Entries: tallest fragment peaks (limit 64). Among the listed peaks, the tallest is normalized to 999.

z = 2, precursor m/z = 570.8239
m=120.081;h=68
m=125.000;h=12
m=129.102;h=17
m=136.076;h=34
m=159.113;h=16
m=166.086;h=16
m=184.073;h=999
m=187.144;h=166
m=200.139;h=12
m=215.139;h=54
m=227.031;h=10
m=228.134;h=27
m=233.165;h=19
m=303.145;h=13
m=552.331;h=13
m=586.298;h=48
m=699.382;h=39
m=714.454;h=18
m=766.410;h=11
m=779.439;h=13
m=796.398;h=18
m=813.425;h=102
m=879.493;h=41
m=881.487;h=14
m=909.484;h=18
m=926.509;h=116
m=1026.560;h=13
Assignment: TLLNIYRTF
Match confidence: very high, 99%
Modifications: none; Chemical formula: C54H85N13O14; Mass error: -0.6 ppm; Matched intensity: 35%; Cleavages seen: 5 of 8; Taxon: Homo sapiens; Observed mass: 1139.633 Da
Annotated peaks:
m/z 120.081: immonium F
m/z 136.076: immonium Y
m/z 166.086: y1
m/z 187.144: a2
m/z 215.139: b2
m/z 586.298: y4
m/z 699.382: y5
m/z 796.398: y6-NH3
m/z 813.425: y6
m/z 909.484: y7-NH3
m/z 926.509: y7

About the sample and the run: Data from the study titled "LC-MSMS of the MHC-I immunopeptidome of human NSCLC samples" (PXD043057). The sample under study is from Homo sapiens. Conditions of this sample: material: lung tumor tissue; clinical group: non-small cell lung carcinoma; extract: MHC class I immunoprecipitation (W6/32), eluted peptides. These peptides were analyzed without prior protease digestion. Mass spectrometer: orbitrap.